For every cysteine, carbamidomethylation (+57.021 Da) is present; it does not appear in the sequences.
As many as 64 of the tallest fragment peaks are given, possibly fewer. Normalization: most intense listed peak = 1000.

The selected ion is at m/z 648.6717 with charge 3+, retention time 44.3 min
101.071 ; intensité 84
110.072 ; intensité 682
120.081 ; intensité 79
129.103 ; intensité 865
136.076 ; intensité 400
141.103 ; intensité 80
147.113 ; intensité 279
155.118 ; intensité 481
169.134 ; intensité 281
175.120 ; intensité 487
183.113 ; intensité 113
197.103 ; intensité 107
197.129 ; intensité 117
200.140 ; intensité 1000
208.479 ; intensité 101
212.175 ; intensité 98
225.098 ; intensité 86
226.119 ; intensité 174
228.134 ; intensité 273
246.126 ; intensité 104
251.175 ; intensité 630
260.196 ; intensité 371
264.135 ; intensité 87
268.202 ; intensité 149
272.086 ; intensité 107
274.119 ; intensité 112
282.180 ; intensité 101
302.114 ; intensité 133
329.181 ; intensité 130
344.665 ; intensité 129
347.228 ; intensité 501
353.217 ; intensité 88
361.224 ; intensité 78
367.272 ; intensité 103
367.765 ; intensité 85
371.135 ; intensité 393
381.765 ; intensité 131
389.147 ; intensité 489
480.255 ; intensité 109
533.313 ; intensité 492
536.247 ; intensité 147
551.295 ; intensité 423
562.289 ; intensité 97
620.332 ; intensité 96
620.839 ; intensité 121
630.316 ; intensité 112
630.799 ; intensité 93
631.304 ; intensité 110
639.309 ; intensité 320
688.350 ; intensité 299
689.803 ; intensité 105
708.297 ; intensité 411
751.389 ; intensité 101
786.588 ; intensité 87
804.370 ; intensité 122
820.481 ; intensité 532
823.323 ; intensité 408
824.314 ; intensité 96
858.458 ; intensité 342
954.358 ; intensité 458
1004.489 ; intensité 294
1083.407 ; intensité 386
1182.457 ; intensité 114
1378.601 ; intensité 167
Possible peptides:
1) (+26.02)-IKVAKPVVEMDGDEMTR (prob. 85%)
Calculated mass: 1942.9856 Da
Mass error: +3.9 ppm
Intensity explained: 23%
Protein match: Isocitrate dehydrogenase [NADP], mitochondrial (IDH2, P48735)
Location: 44-60
Order taken from the database: I1-K2, A4-K5, P6-V7, G12-D13, E14-T16
Peak assignments: 175.120 y1; 251.175 b2-17; 268.202 b2; 367.272 b3; 381.765 b7^2; 536.247 y4; 689.803 y12^2; 708.297 y6; 823.323 y7; 954.358 y8; 1083.407 y9; 1378.601 y12

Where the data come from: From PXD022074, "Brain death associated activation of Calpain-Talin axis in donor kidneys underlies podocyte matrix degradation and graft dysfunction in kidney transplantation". The material is from Homo sapiens. Sample conditions: run type: fraction series; material: kidney cortex biopsy, pooled; fraction: gel slice 14. The digesting enzyme was trypsin. Acquisition was done on Q Exactive HF.